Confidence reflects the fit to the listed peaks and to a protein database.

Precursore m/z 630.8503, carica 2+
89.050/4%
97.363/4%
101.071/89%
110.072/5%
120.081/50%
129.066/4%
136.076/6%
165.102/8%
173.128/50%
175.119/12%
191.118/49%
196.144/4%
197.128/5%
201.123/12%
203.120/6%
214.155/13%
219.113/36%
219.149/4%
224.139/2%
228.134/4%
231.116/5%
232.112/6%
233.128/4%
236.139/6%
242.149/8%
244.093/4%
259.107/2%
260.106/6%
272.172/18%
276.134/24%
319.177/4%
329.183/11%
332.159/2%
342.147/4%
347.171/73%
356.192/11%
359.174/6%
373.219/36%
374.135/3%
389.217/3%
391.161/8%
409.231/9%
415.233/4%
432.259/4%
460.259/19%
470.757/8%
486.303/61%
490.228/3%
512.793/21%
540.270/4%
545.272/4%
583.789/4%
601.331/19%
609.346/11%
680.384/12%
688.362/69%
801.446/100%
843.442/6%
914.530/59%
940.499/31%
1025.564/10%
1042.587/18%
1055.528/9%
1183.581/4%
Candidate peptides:
1. AFQIISDIPTR (prob. 0.99)
Modifications: none
Chemical formula: C57H93N15O17
Theoretical neutral mass: 1259.6874 Da
Explained intensity: 72%
Backbone bonds with an ion: 8 of 10
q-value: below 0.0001
Protein: Lysine--tRNA ligase (lysS, A1B1N2)
Residues: 65-75
Protein's organism: Paracoccus denitrificans
Neutral mass: 1259.686 Da
Residues the ladder does not order: A1-F2, P9-T10
Ions assigned: 101.071 imm Q | 120.081 imm F | 175.119 y1 | 191.118 a2 | 214.155 QI-CO internal | 219.113 b2 | 242.149 QI internal | 276.134 FQ internal | 319.177 a3 | 347.171 b3 | 356.192 y3-NH3 | 373.219 y3 | 389.217 FQI internal | 432.259 a4 | 460.259 b4 | 486.303 y4 | 512.793 y9-H2O^2+ | 601.331 y5 | 688.362 y6 | 801.446 y7 | 914.530 y8 | 1025.564 y9-NH3 | 1042.587 y9
Further peaks fit a co-eluting peptide: TVQMVFQDPYASLHPR [z=3] - 201.123 b2 | 272.172 y2 | 329.183 b3 | 409.231 y3 | 609.346 y5 | 680.384 y6 | 843.442 y7 | 940.499 y8 | 1055.528 y9 | 1183.581 y10

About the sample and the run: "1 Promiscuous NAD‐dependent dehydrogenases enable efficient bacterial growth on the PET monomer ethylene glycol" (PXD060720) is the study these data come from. The sample analysed here came from Paracoccus denitrificans SD1. Sample conditions: material: cells. Digestion: trypsin. Instrument: Orbitrap Exploris 480; fragmentation: HCD.